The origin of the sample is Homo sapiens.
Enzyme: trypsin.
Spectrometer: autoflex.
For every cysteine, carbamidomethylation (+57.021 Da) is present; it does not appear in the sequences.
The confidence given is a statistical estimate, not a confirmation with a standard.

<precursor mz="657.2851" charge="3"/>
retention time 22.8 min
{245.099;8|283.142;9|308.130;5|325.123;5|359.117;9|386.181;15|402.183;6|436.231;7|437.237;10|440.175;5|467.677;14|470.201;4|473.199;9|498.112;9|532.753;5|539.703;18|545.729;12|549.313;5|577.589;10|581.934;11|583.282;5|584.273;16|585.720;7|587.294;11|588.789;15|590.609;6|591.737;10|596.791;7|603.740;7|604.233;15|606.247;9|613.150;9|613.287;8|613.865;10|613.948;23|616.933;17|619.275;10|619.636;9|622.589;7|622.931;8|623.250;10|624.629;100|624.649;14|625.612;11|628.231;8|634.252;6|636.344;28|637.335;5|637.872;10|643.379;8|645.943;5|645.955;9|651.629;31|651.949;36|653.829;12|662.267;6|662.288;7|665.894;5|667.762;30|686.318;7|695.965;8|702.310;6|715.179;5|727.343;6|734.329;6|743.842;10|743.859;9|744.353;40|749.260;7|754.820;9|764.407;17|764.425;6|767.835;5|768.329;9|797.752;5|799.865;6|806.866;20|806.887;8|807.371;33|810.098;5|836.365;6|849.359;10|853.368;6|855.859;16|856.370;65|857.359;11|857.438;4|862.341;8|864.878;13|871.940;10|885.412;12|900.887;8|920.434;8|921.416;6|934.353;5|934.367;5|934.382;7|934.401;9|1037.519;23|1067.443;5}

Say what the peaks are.
y3 +FNR 436.231
y4 +I 549.313
y5 +S 636.344
y6 +Q 764.407
y10++ 587.294
y13++ +PSE 743.859
y15++ +GS[Phospho] 855.859
b8 934.353
b8++ 467.677
b10++ +GS 539.703
b11++ +Q 603.740
b12++ +Q 667.762
b14++ +SI 767.835
y12-H2O++ 686.318
y15-H3PO4++ 806.887
b4-H3PO4 386.181
b8-H3PO4 836.365
b13-H3PO4++ 662.288
parent-H3PO4+++ 624.629

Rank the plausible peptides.
1. MKGS[Phospho]PSEHGSQQSIFNR	strong